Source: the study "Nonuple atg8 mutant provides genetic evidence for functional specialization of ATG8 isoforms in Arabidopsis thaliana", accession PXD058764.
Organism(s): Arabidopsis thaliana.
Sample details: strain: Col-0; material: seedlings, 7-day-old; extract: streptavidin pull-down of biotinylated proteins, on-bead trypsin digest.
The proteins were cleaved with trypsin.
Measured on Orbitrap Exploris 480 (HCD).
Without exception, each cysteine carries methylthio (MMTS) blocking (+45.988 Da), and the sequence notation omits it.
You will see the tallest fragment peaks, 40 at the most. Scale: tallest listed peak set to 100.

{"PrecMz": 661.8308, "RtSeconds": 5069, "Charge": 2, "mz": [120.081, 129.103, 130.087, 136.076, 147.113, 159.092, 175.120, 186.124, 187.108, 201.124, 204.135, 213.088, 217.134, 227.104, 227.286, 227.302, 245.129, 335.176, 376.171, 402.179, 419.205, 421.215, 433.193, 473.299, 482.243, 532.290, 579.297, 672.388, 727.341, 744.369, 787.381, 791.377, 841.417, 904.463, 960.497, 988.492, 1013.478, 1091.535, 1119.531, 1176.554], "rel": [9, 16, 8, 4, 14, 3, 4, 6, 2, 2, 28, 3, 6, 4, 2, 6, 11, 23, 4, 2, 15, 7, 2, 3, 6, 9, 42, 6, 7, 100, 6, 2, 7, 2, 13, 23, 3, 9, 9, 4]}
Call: RFDLPDPFMGK (0.99)
Modifications: none
Theoretical neutral mass: 1321.6489 Da
Precursor mass error: -1.4 ppm
Share of listed intensity explained: 90%
Cleavages seen: 7 of 10
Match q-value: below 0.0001
Order taken from the database: R1-D3, P5-D6
Peak labels: 744.369 -> b6; 579.297 -> y5; 204.135 -> y2; 335.176 -> y3; 988.492 -> b8; 129.103 -> y1-H2O; 419.205 -> b3; 147.113 -> y1; 960.497 -> a8; 245.129 -> int PF; 532.290 -> b4; 120.081 -> immonium F; 1091.535 -> a9; 1119.531 -> b9; 130.087 -> y1-NH3; 727.341 -> b6-NH3; 841.417 -> b7; 421.215 -> b7++; 482.243 -> y4; 186.124 -> y2-H2O; 217.134 -> int PF-CO; 1176.554 -> b10; 376.171 -> int PFM; 213.088 -> int PD; 402.179 -> b3-NH3; 433.193 -> int PFMG; 791.377 -> y7; 904.463 -> y8; 187.108 -> y2-NH3